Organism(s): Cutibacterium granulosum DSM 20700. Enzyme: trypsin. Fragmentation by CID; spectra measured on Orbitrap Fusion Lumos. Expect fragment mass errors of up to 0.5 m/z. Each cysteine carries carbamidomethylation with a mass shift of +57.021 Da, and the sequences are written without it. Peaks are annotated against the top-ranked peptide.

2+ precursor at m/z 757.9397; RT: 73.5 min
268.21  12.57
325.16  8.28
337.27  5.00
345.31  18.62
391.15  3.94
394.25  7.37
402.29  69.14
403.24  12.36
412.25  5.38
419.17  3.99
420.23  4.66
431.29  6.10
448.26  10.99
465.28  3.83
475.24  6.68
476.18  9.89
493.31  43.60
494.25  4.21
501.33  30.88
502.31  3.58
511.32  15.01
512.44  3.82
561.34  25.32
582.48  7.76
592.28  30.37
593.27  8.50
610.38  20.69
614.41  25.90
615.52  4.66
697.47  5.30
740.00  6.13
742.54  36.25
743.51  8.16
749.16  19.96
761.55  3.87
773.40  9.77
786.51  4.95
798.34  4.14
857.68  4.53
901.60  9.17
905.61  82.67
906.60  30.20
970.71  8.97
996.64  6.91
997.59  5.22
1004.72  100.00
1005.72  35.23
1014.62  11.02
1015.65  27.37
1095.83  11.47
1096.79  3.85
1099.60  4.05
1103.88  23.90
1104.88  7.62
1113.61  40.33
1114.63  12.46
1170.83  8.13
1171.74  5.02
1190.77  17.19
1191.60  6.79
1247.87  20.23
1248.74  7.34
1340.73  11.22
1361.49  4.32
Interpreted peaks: 345.31: y3 | 402.29: y4 | 501.33: y5 | 614.41: y6 | 742.54: y7 | 905.61: y8 | 1004.72: y9 | 1103.88: y10 | 1190.77: y11 | 1247.87: y12 | 268.21: b3 | 325.16: b4 | 412.25: b5 | 511.32: b6 | 610.38: b7 | 773.40: b8 | 901.60: b9 | 1014.62: b10 | 1113.61: b11 | 1170.83: b12 | 1340.73: b14 | 394.25: b5-H2O | 493.31: b6-H2O | 996.64: b10-H2O | 582.48: a7 | 749.16: prec-H2O++ | 403.24: y4 13C | 494.25: b6-H2O 13C | 502.31: y5 13C | 512.44: b6 13C | 615.52: y6 13C | 743.51: y7 13C | 906.60: y8 13C | 1005.72: y9 13C | 1104.88: y10 13C | 1114.63: b11 13C | 1171.74: b12 13C | 1191.60: y11 13C | 1248.74: y12 13C
Proposed peptides:
1. GPLGSVVYQLVGGLR: 0.99
Molecular formula: C69H115N19O19; Mass error: +2.1 ppm; Backbone bonds with an ion: 11 of 14; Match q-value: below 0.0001; Organism: Cutibacterium granulosum